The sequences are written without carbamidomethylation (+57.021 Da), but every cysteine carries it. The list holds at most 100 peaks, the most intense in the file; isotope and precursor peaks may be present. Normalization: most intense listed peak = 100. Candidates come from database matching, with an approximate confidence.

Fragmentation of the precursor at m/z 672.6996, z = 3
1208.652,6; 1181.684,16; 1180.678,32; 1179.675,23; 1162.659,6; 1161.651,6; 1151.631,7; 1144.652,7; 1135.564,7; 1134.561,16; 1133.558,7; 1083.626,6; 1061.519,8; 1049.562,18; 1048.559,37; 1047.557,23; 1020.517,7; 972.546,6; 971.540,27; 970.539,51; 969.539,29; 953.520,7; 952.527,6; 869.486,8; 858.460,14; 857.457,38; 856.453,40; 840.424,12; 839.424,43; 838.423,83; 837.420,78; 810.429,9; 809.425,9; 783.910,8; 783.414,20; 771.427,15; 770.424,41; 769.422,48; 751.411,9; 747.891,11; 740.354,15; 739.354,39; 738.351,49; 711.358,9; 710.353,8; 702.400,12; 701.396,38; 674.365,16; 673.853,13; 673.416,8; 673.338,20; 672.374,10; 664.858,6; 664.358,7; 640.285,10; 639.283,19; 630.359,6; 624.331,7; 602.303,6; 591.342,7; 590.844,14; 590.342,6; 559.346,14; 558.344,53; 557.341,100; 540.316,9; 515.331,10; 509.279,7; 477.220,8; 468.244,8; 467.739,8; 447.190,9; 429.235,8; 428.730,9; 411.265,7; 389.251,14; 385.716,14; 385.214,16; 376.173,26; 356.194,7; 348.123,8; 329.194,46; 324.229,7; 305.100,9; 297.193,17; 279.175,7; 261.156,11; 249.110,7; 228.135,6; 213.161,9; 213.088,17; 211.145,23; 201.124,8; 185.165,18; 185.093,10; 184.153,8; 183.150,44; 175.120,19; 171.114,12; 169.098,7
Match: KYSEMVVPILSPDPAKNK (prob. 0.99)
PTMs: none
Theoretical neutral mass: 2015.0761 Da
Mass error: +0.4 ppm
Bonds covered: 10 of 17
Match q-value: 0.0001
Taxon: Chlamydomonas reinhardtii
Labelled peaks:
261.156	y2
389.251	y3
557.341	y5
279.175	y5++
769.422	y7
385.214	y7++
856.453	y8
428.730	y8++
969.539	y9
1179.675	y11
590.342	y11++
639.283	b5
738.351	b6
837.420	b7
467.739	b8++
1047.557	b9
540.316	y5-NH3
751.411	y7-H2O
1162.659	y11-NH3
664.358	b12-NH3++
710.353	a6
809.425	a7
297.193	internal-PAK
324.229	internal-PIL
348.123	internal-SEM
447.190	internal-SEMV
385.716	y7++ 13C
429.235	y8++ 13C
468.244	b8++ 13C
558.344	y5 13C
559.346	y5 13C2
640.285	b5 13C
664.858	b12-NH3++ 13C
739.354	b6 13C
740.354	b6 13C2
770.424	y7 13C
771.427	y7 13C2
810.429	a7 13C
838.423	b7 13C
839.424	b7 13C2
840.424	b7 13C3
857.457	y8 13C
858.460	y8 13C2
1180.678	y11 13C
1181.684	y11 13C2

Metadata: This sample is of Chlamydomonas reinhardtii origin. The protease here was trypsin. These spectra were measured on Orbitrap Exploris 480.